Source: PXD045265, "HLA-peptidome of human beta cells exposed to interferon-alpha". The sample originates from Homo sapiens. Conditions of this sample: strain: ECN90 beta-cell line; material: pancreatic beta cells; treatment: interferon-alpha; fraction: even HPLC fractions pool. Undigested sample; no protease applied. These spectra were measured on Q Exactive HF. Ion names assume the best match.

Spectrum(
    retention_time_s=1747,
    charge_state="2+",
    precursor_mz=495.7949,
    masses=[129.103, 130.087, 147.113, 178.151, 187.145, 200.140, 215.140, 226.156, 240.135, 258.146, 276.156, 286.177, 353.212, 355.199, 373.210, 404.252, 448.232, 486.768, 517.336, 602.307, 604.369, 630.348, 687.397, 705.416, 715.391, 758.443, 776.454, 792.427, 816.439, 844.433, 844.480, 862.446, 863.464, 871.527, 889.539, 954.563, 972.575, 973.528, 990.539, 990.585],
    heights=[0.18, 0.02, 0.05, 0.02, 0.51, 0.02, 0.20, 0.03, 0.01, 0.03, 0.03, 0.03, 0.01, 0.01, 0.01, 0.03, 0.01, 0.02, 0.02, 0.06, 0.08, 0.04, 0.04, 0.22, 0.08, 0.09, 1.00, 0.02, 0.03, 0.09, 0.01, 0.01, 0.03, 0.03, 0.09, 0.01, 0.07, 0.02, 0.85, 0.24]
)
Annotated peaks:
147.113 y1
276.156 y2
404.252 y3
517.336 y4
604.369 y5
705.416 y6
353.212 y6^2
776.454 y7
889.539 y8
215.140 b2
286.177 b3
844.480 b8
129.103 y1-H2O
130.087 y1-NH3
258.146 y2-H2O
758.443 y7-H2O
871.527 y8-H2O
187.145 a2
990.585 parent
373.210 internal LATS
Rank 1: TLATSIKEK - secure, 99%
Modifications: none | Monoisotopic mass: 989.5757 Da | Precursor error: -0.5 ppm | Share of listed intensity explained: 66% | Cleavages seen: 8 of 8 | Source protein: Citramalyl-CoA lyase, mitochondrial (CLYBL, Q8N0X4) | Organism: Homo sapiens | Stretches of unproven order: none
Likely co-fragmented peptide: RAYGPGLEK (2+, m/z 495.77): b4 448.232, b6 602.307, b7 715.391, b8 844.433